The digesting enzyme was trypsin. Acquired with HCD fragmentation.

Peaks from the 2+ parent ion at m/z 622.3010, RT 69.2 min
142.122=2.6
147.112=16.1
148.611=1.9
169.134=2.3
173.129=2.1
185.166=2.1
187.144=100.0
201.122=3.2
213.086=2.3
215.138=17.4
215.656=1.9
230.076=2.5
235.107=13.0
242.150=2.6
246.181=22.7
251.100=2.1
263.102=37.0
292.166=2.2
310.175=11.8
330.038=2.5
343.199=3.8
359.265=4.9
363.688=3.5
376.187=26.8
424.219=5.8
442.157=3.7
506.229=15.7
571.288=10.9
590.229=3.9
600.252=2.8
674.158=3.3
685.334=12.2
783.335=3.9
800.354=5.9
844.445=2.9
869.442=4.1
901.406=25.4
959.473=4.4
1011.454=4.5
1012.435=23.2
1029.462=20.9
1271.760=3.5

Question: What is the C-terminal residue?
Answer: It is lysine (K).

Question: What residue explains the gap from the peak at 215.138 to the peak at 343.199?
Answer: That is a gap of 128.061, so it matches glutamine (Q) (residue mass 128.059).

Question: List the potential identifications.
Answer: TLQTDNFNYK, near certain, 99%

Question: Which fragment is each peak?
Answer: y1+ at 147.112; a2+ at 187.144; b2+ at 215.138; internal-DN at 230.076; internal-LQ at 242.150; y2-H2O+ at 292.166; y2+ at 310.175; b3+ at 343.199; y3+ at 424.219; y8-H2O++ at 506.229; y4+ at 571.288; y5+ at 685.334; y6-NH3+ at 783.335; y6+ at 800.354; y7+ at 901.406; y8-H2O+ at 1011.454; y8-NH3+ at 1012.435; y8+ at 1029.462

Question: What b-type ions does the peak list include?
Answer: b2 and b3.

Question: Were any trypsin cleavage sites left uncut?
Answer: Zero.